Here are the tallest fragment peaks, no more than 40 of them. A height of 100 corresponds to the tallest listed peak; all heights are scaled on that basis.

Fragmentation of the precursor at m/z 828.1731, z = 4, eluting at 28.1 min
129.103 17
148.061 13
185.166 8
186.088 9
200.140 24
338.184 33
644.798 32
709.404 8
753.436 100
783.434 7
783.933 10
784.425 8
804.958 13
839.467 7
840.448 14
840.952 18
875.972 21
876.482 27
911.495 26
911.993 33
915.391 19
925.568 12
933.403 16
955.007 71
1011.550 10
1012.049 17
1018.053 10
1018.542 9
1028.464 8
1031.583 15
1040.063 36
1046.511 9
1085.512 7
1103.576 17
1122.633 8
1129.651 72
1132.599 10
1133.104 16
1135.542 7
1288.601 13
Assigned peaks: 338.18 [y2], 709.40 [y5], 1122.63 [y9], 783.43 [y14^2], 840.45 [y15^2], 875.97 [y16^2], 911.50 [y17^2], 955.01 [y18^2], 1011.55 [y19^2], 1040.06 [y20^2], 1132.60 [y22^2], 933.40 [b10], 1288.60 [b14], 915.39 [b10-H2O], 783.93 [y14^2 M+1], 840.95 [y15^2 M+1], 911.99 [y17^2 M+1], 1012.05 [y19^2 M+1], 1133.10 [y22^2 M+1]
Best hit: TPGVDMSTGSLGQGLSAANGMALAGKLDKKDYR
Confidence: strong
Close rivals: none in contention
Elemental formula: C139H233N41O48S2 | Share of listed intensity explained: 47% | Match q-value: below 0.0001 | Neutral mass: 3308.663 Da

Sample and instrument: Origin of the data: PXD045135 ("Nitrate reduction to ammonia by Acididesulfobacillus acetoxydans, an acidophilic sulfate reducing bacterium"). Organism: Acididesulfobacillus acetoxydans. The peptides result from digestion with trypsin. The fragmentation method was HCD, and the measurements were made on Orbitrap Exploris 480.